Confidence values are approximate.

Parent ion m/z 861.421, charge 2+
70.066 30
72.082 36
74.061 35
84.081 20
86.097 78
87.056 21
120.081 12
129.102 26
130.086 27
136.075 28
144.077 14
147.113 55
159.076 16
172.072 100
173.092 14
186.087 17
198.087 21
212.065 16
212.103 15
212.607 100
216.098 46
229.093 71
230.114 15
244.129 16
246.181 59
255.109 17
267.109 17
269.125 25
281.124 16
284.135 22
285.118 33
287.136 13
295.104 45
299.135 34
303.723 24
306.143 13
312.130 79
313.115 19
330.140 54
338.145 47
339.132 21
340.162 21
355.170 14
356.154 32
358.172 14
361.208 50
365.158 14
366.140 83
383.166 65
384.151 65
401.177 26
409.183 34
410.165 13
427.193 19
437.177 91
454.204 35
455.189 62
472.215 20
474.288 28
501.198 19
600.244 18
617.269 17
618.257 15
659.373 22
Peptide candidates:
1. NGGTAAYIDAENALDVK, 99%
Modifications: none; Chemical formula: C73H116N20O28; Intensity explained: 62%; Cleavages seen: 10 of 16; Protein: Protein RecA (recA, A0A3F3H6V3); Position in protein: 95-111; Neutral mass: 1720.827 Da
Marked peaks: 72.082 -> V immonium, 74.061 -> T immonium, 84.081 -> K-NH3 immonium, 86.097 -> L/I immonium, 87.056 -> a1, 129.102 -> y1-H2O, 130.086 -> y1-NH3, 136.075 -> Y immonium, 144.077 -> a2, 147.113 -> y1, 159.076 -> internal GT, 172.072 -> b2, 173.092 -> internal TA, 186.087 -> internal NA, 198.087 -> internal GGT-H2O, 212.065 -> b3-NH3, 212.103 -> internal GTA-H2O, 216.098 -> internal GGT, 229.093 -> b3, 230.114 -> internal GTA, 244.129 -> internal TAA, 246.181 -> y2, 287.136 -> internal GGTA, 306.143 -> internal AAY, 312.130 -> b4-H2O, 313.115 -> b4-NH3, 330.140 -> b4, 361.208 -> y3, 383.166 -> b5-H2O, 384.151 -> b5-NH3, 401.177 -> b5, 454.204 -> b6-H2O, 455.189 -> b6-NH3, 472.215 -> b6, 474.288 -> y4, 617.269 -> b7-H2O, 618.257 -> b7-NH3, 659.373 -> y6

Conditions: Sample from Fructobacillus tropaeoli. Recorded for this sample: strain: CRL 2034; material: cell-free extract; medium: MRSf; time: 24 h growth; extract: size-exclusion chromatography selenium peak fraction, trypsin digest. Protein cleavage by trypsin. Instrument used: Q Exactive HF. Fragmentation used: HCD.